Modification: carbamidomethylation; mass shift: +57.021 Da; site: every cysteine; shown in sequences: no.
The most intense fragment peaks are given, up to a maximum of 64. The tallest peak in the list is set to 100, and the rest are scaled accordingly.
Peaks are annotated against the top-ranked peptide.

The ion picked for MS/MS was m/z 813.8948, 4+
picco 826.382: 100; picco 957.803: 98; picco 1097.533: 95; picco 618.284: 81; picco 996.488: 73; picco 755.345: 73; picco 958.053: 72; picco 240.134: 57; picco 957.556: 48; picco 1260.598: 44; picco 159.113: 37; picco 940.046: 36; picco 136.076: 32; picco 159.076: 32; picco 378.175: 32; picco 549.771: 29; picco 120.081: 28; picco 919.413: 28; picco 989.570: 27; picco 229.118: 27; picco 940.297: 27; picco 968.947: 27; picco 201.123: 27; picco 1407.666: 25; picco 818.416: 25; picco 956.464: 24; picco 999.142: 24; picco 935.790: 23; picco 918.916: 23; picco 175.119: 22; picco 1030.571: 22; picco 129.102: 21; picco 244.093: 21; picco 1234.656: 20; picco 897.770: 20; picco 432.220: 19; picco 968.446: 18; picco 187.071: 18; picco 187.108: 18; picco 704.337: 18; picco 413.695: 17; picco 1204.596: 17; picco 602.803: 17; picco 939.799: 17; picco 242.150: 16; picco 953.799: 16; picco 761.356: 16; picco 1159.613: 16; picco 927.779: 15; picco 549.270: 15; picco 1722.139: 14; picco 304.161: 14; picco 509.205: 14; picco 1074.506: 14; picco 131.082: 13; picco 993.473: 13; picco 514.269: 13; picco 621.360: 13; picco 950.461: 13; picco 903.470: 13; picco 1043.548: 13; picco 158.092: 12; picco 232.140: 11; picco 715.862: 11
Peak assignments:
y1 +R	175.119
y2 +E	304.161
y3 +Q	432.220
y5 +GE	618.284
y6 +H	755.345
y6^2	378.175
y7 +A	826.382
y7^2	413.695
y9 +GI	996.488
y10 +T	1097.533
y10^2	549.270
y11 +Y	1260.598
y12 +F	1407.666
y12^2	704.337
y13^2 +N	761.356
y16^2 +GEE	918.916
y17^2 +V	968.446
y26^3	999.142
b2 +AS	159.076
b11	1204.596
b11^2	602.803
y1-NH3	158.092
b3-H2O	240.134
a2	131.082
int. SV-CO	159.113
int. GE	187.071
int. SV	187.108
int. VE-CO	201.123
int. VE	229.118
int. GIA	242.150
int. EN	244.093
imm F	120.081
imm Y	136.076
y16^2+i	919.413
y17^2+i	968.947
Candidates:
- ASVESNFALRELVGEENFYTGIAHGEQER (very high)
Molecular formula: C141H214N40O49
Calculated monoisotopic mass: 3251.5483 Da
Error: +0.5 ppm
Protein match: NADH-quinone oxidoreductase subunit G (nuoG, Q8XCX2)
Taxon: Escherichia coli
Measured neutral mass: 3251.550 Da

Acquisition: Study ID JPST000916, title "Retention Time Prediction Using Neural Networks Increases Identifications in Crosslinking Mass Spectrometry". Organism(s): Escherichia coli. The sample: material: Fanconi anaemia monoubiquitin ligase complex; extract: SCX fractionation; fraction: SCX 25 to 28. Cleaved with trypsin. Data were collected on Q Exactive.